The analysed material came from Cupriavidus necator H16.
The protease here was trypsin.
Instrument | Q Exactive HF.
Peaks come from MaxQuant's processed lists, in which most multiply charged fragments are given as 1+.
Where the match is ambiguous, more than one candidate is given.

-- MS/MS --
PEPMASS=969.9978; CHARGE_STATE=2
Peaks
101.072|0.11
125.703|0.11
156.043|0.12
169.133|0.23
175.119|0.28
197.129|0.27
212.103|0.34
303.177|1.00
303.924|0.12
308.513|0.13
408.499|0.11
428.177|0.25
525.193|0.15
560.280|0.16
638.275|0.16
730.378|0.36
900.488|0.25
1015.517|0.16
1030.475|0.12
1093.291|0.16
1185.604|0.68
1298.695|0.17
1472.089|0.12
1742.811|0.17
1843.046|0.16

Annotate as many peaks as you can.
101.072: immonium Q
169.133: a2
175.119: y1
197.129: b2
212.103: int(PN)
303.177: y2
428.177: int(PNTD)
560.280: y5
730.378: y7
900.488: y9
1015.517: y10
1185.604: y12
1298.695: y13

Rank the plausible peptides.
* VPNTDNLGLDAVGLAADQR - 99%

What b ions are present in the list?
b2.

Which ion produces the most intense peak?
At m/z 303.177: y2, corresponding to the last 2 residues (QR), charge 1+.

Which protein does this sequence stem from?
Dihydrolipoyl dehydrogenase (odhL, P52992), residues 282 to 300.